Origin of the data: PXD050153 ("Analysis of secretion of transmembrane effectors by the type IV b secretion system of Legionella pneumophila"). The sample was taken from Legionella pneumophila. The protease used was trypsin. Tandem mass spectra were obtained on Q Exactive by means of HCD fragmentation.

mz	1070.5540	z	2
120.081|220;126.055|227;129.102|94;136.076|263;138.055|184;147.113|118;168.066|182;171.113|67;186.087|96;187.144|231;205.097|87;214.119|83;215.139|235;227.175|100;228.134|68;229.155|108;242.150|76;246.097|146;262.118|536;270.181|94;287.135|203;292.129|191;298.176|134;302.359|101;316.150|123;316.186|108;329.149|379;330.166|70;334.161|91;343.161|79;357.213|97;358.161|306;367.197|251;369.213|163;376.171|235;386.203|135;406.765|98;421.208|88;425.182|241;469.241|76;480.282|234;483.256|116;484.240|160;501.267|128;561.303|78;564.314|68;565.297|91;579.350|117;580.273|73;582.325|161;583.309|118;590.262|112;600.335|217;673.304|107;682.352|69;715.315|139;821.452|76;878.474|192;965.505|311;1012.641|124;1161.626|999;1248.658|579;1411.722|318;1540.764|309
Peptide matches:
1. TITANVEYSPVSGGGGAVLGYK | 99%
Theoretical neutral mass: 2139.0848 Da; Precursor error: +4.0 ppm; Measured neutral mass: 2139.093 Da
Peaks accounted for:
| m/z | ion |
|---|---|
| 129.102 | y1-H2O |
| 136.076 | Y immonium |
| 147.113 | y1 |
| 171.113 | int(AV) |
| 186.087 | int(AN) |
| 187.144 | a2 |
| 214.119 | int(NV) |
| 215.139 | b2 |
| 228.134 | int(GAV) |
| 270.181 | int(VLG) |
| 287.135 | int(TAN) |
| 298.176 | b3-H2O |
| 316.186 | b3 |
| 343.161 | int(NVE) |
| 367.197 | y3 |
| 369.213 | b4-H2O |
| 386.203 | int(TANV) |
| 480.282 | y4 |
| 483.256 | y11²⁺ |
| 484.240 | b5-NH3 |
| 501.267 | b5 |
| 579.350 | y5 |
| 582.325 | b6-H2O |
| 583.309 | b6-NH3 |
| 600.335 | b6 |
| 821.452 | y9 |
| 878.474 | y10 |
| 965.505 | y11 |
| 1161.626 | y13 |
| 1248.658 | y14 |
| 1411.722 | y15 |
| 1540.764 | y16 |